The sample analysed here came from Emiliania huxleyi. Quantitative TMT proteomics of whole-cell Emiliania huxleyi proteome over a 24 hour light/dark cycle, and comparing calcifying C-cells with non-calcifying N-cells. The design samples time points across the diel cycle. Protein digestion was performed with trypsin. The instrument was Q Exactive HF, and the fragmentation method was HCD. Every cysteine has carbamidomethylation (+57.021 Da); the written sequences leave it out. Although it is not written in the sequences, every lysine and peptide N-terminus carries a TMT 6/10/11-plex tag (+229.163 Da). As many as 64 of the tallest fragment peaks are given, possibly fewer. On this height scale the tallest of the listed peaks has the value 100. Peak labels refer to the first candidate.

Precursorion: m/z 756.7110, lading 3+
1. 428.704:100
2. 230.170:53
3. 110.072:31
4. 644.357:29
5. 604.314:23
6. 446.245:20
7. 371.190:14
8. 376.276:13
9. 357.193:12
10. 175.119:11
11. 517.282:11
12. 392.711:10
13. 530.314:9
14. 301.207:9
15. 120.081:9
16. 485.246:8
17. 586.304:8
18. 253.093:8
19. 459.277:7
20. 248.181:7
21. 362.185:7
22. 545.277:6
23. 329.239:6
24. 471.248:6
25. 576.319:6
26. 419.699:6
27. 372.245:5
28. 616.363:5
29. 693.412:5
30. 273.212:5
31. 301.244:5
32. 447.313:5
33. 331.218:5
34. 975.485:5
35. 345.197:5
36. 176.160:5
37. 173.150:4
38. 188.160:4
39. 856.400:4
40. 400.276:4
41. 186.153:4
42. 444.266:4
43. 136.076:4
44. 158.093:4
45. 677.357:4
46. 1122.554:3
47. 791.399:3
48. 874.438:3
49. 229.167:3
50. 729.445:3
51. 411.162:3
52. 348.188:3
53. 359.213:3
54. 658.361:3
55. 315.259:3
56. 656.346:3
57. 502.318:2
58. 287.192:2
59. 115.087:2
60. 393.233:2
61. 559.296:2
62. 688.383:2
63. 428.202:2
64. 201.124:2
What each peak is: y1 +R 175.119; y7 677.357; y8 +N 791.399; b1 +T 331.218; b2 +D 446.245; b3 +A 517.282; b4 +S 604.314; b5^2 +H 371.190; b6 +D 856.400; b6^2 428.704; b7^2 +I 485.246; y1-17 158.093; y9-64 874.438; y10-64 975.485; y11-64 1122.554; b4-18 586.304; b5-18^2 362.185; b6-18^2 419.699; a4 576.319; internal HD 253.093; internal DASH 411.162; imm. H 110.072; imm. F 120.081; cleaved tag 230.170
Rank 1: TDASHDILFTM(+15.99)NGTTSGVR (secure)
Calculated monoisotopic mass: 2267.1055 Da | Matched intensity: 62% | Bond coverage: 10 of 18 | Neutral mass: 2267.111 Da